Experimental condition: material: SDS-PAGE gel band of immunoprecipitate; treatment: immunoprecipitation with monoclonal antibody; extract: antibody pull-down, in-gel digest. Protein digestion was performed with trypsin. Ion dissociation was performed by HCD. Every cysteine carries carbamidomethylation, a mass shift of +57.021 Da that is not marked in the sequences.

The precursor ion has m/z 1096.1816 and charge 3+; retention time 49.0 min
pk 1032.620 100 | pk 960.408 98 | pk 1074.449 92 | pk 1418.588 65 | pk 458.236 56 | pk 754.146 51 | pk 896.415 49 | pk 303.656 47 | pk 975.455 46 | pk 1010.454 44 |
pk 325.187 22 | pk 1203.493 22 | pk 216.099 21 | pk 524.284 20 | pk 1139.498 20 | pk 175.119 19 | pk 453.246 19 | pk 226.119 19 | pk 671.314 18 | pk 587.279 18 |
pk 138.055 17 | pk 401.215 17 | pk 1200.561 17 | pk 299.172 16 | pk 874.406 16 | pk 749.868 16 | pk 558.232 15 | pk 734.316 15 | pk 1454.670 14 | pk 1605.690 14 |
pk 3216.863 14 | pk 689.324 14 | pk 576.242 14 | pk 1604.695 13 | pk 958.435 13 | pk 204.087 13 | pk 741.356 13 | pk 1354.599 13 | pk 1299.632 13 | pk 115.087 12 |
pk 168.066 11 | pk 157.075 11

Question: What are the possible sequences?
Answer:
#1 GFGGAGELGQTPQVQAALSVSQENPEM(+15.99)EGPER, probability 99%

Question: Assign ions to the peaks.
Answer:
175.119 → y1
216.099 → int(SQ)
226.119 → int(PQ)
299.172 → int(LGQ)
325.187 → int(PQV)
401.215 → y3
453.246 → int(PQVQ)
458.236 → y4
524.284 → int(PQVQA)
558.232 → b7-H2O
576.242 → b7
587.279 → y5
671.314 → b8-H2O
689.324 → b8
734.316 → y6
874.406 → b10
896.415 → y8-CH4SO
958.435 → b11-NH3
960.408 → y8
975.455 → b11
1010.454 → y9-CH4SO
1074.449 → y9
1139.498 → y10-CH4SO
1200.561 → b13
1203.493 → y10
1299.632 → b14
1418.588 → y12
1604.695 → y14
1605.690 → y14 13C

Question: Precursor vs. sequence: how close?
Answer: Computed m/z 1096.1809, giving +0.7 ppm error.

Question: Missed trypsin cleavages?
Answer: None present.

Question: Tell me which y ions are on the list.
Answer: y1, y3, y4, y5, y6, y8, y9, y10, y12 and y14.